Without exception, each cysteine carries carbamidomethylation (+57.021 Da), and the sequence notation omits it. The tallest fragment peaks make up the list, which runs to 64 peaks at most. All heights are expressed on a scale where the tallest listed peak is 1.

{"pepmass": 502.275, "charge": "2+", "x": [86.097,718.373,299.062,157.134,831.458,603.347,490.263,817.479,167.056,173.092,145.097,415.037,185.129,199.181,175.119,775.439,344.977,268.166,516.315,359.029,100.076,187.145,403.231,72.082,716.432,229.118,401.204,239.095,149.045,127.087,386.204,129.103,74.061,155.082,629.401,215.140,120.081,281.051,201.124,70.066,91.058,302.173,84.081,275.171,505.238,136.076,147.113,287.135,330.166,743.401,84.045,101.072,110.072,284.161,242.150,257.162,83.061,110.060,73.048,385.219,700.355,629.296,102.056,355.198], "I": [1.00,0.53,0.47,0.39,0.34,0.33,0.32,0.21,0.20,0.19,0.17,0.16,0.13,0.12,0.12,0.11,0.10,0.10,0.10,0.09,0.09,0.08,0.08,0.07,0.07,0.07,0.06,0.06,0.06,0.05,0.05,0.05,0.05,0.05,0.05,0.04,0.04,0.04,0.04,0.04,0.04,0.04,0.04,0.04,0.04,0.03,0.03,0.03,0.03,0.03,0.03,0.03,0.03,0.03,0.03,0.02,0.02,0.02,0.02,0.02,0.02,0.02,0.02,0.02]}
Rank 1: ATLDISVER (near certain)
Mods: none; Formula: C42H74N12O16; Matched intensity: 55%; Backbone bonds with an ion: 6 of 8
Peak assignments:
* 72.082 = V immonium
* 74.061 = T immonium
* 84.045 = E-H2O immonium
* 86.097 = L/I immonium
* 102.056 = E immonium
* 145.097 = a2
* 155.082 = b2-H2O
* 173.092 = b2
* 175.119 = y1
* 187.145 = internal TL-CO
* 201.124 = internal IS
* 215.140 = internal TL
* 229.118 = internal LD
* 268.166 = b3-H2O
* 287.135 = y2-NH3
* 330.166 = internal TLD
* 385.219 = y3-H2O
* 386.204 = y3-NH3
* 401.204 = b4
* 403.231 = y3
* 490.263 = y4
* 603.347 = y5
* 718.373 = y6
* 831.458 = y7

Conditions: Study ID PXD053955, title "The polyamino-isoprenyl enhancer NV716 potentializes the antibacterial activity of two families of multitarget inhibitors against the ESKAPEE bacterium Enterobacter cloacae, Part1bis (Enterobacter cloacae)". Source species: Enterobacter cloacae. The study tests whether the membrane-permeabilizing enhancer NV716 lets oxadiazolone (OX) and cyclipostin/cyclophostin (CyC) inhibitors act on Enterobacter cloacae. It identifies their protein targets by click-chemistry activity-based protein profiling. Cultures were treated with alkyne probes iBPyneOX or CyC32yne plus NV716, or DMSO plus NV716 as the control. Biotin-clicked proteins were enriched on streptavidin and compared by label-free quantification. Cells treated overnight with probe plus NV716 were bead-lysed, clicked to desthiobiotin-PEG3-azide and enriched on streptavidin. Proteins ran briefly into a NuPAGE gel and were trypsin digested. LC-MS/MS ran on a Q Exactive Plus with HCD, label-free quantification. The sample: strain: ATCC 23355; material: cell lysate; extract: streptavidin enrichment of click-labelled proteins. The digest was prepared with trypsin. Data were collected on Q Exactive Plus. These are deconvoluted peaks, so an ion of higher charge, the precursor included, can appear at its 1+ m/z.